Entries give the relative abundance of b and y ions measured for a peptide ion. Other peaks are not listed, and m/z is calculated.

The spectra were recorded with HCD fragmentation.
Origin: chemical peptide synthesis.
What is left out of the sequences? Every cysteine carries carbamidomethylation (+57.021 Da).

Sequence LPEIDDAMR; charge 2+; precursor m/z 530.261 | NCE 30
175.119 17 y1
211.144 11 b2
340.187 6 b3
377.197 6 y3
453.271 2 b4
473.719 100 y8++
492.223 6 y4
607.250 17 y5
720.334 27 y6
849.377 29 y7
946.430 14 y8

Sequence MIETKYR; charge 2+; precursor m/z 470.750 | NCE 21
175.119 6 y1
245.132 38 b2
338.182 5 y2
348.687 23 y5++
374.174 12 b3
405.229 18 y6++
466.277 11 y3
567.325 29 y4
696.367 100 y5
809.452 14 y6

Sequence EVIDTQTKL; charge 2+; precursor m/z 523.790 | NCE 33
132.102 7 y1
229.118 56 b2
260.197 29 y2
295.679 2 y5++
342.202 1 b3
361.245 29 y3
409.735 3 y7++
489.303 9 y4
590.351 46 y5
705.378 100 y6
818.462 71 y7
917.530 2 y8

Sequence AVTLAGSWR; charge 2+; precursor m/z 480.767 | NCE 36
171.113 36 b2
175.119 17 y1
272.160 17 b3
361.198 4 y2
385.245 1 b4
448.230 4 y3
505.252 45 y4
576.289 100 y5
689.373 31 y6
790.421 64 y7
889.489 1 y8

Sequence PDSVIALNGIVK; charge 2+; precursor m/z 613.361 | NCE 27
147.113 11 y1
213.087 52 b2
246.181 13 y2
300.119 46 b3
359.265 1 y3
399.187 61 b4
414.271 1 y8++
416.287 9 y4
512.271 27 b5
530.330 20 y5
583.309 15 b6
643.414 35 y6
696.393 5 b7
714.451 92 y7
810.436 5 b8
827.535 100 y8
867.457 3 b9
926.603 15 y9
980.541 3 b10
1013.635 42 y10
1079.609 2 b11
1128.662 24 y11

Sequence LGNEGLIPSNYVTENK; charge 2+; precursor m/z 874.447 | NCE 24
261.156 3 y2
414.198 5 b4
471.220 3 b5
491.246 5 y4
584.304 11 b6
590.314 4 y5
697.388 11 b7
1051.505 100 y9
1164.589 19 y10
1277.674 2 y11
1334.695 7 y12

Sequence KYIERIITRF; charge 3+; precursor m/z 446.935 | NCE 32
166.086 2 y1
292.166 1 b2
322.187 1 y2
345.700 1 b5++
403.256 5 y6++
423.235 3 y3
467.777 5 y7++
509.308 1 b8++
524.319 32 y8++
534.292 1 b4
536.319 4 y4
605.851 100 y9++
649.403 4 y5

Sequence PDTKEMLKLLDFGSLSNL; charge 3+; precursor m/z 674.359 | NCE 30
132.102 81 y1
213.087 25 b2
246.145 50 y2
314.135 11 b3
442.230 18 b4
585.334 30 b10++
642.847 17 b11++
744.892 26 b13++
788.408 100 b14++
815.397 47 b7
844.950 18 b15++
888.466 41 b16++
943.492 13 b8
945.487 39 b17++

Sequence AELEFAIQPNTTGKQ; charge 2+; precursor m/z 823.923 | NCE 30
147.076 5 y1
201.087 51 b2
275.171 5 y2
314.171 32 b3
332.193 15 y3
433.241 13 y4
443.214 22 b4
534.288 8 y5
590.282 10 b5
602.820 1 y11++
648.331 5 y6
661.319 27 b6
745.384 100 y7
774.403 10 b7
873.442 16 y8
902.462 4 b8
986.527 27 y9
999.515 1 b9
1057.564 28 y10
1204.632 25 y11
1315.653 2 b12
1333.675 9 y12
1446.759 3 y13

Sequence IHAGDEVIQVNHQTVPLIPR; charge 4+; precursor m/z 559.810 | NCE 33
175.119 4 y1
251.150 20 b2
272.172 12 y2
298.200 24 y5++
322.187 8 b3
361.677 1 b7++
379.209 1 b4
385.256 12 y3
418.219 1 b8++
494.236 4 b5
498.340 14 y4
514.927 1 b14+++
530.817 2 y9++
587.838 2 y10++
595.393 100 y5
623.278 23 b6
637.372 1 y11++
657.333 3 b12++
694.461 2 y6
701.402 5 y12++
721.363 7 b13++
722.347 39 b7
757.944 4 y13++
771.887 8 b14++
795.509 5 y7
821.421 2 b15++
835.431 8 b8
923.567 4 y8
963.489 3 b9
1060.626 2 y9
1062.558 2 b10
1174.669 1 y10
1176.601 1 b11